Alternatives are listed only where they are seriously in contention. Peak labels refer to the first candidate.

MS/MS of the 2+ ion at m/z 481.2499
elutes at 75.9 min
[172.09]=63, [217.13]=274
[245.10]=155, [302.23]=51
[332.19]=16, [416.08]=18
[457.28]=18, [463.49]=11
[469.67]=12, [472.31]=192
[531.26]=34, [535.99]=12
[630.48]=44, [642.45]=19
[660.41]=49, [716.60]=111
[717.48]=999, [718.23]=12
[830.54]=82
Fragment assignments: y(6) at 717.48, a(2) at 217.13, precursor-H2O++ at 472.31, b(2) at 245.10, y(7) at 830.54, y(2) at 302.23, b(6) at 660.41, y(5) at 630.48, y(4) at 531.26, b(3) at 332.19
Potential peptides:
  MISVNDFK[Label:13C(6)15N(2)] [99%]
Elemental formula: C36[13C]6H68N8[15N]2O13S; Theoretical neutral mass: 960.4830 Da; Error: +2.3 ppm; Intensity explained: 87%; Cleavages seen: 5 of 7; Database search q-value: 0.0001; Species: Staphylococcus aureus; Observed mass: 960.485 Da

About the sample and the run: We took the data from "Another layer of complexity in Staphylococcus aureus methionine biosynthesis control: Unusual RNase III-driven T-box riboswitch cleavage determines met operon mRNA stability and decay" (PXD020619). Species sampled: Staphylococcus aureus subsp. aureus str. Newman. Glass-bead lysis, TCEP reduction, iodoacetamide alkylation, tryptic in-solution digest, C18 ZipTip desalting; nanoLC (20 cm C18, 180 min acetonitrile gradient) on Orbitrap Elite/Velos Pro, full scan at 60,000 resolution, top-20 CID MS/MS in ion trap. Protease: trypsin. Fragmentation technique: CID. Fragment m/z values are accurate only to about 0.5.